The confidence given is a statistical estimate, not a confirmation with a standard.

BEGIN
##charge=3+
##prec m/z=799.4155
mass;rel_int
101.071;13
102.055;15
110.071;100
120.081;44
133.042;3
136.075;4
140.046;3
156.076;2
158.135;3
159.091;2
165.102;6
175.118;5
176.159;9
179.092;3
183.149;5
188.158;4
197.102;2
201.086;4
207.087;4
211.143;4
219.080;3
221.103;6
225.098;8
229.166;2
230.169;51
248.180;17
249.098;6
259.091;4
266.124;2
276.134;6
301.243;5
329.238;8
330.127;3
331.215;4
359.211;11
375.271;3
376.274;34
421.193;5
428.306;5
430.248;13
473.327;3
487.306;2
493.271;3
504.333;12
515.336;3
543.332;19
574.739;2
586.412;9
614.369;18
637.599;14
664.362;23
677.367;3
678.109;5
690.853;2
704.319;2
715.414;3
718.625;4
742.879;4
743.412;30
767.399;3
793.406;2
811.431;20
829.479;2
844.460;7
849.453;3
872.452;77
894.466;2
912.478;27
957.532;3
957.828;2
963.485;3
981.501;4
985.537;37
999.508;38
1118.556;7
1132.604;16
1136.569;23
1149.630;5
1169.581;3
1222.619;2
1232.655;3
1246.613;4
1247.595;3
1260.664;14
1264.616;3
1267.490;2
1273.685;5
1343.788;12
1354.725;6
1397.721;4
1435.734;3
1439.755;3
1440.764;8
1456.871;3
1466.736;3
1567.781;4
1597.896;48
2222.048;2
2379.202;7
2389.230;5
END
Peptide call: (+229.16)-EAIAEEIFQHSTFC(+57.02)QK(+229.16), confident, 99%
Mods: a TMT 6/10/11-plex tag on the N-terminus, carbamidomethylation on C14 and a TMT 6/10/11-plex tag on K16; Molecular formula: C101[13C]8H168N24[15N]2O32S; Monoisotopic mass: 2395.2248 Da; Error: -0.0 ppm; Explained intensity: 72%; Cleavages seen: 15 of 15; Protein: NACHT domain-containing protein (NEMVEDRAFT_v1g60625, A7RNA8); Position in protein: 267-282; Precursor neutral mass: 2395.225 Da
Peak identities: immonium Q at 101.07, immonium E at 102.06, immonium H at 110.07, immonium F at 120.08, immonium C(cam) at 133.04, internal HS-CO at 197.10, internal AE at 201.09, internal HS-H2O at 207.09, internal HS at 225.10, whole tag at 230.17, internal EE at 259.09, internal QH at 266.12, internal FQ at 276.13, internal AEE at 330.13, a_1 at 331.22, b_1 at 359.21, y_1 at 376.27, b_2 at 430.25, y_2-NH3 at 487.31, y_2 at 504.33, a_3 at 515.34, b_3 at 543.33, b_4 at 614.37, y_3 at 664.36, b_10-NH3++ at 690.85, a_5 at 715.41, b_11++ at 742.88, b_5 at 743.41, b_12++ at 793.41, y_4 at 811.43, a_6 at 844.46, b_6 at 872.45, y_5-H2O at 894.47, y_5 at 912.48, y_6-H2O at 981.50, b_7 at 985.54, y_6 at 999.51, y_7-H2O at 1118.56, b_8 at 1132.60, y_7 at 1136.57, y_8-H2O at 1246.61, y_8-NH3 at 1247.60, b_9 at 1260.66, y_8 at 1264.62, b_10 at 1397.72, b_11-H2O at 1466.74, b_12-H2O at 1567.78

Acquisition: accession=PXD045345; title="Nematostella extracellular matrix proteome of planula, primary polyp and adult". The material is from Nematostella vectensis. Proteins were digested with trypsin. Data acquired on Q Exactive.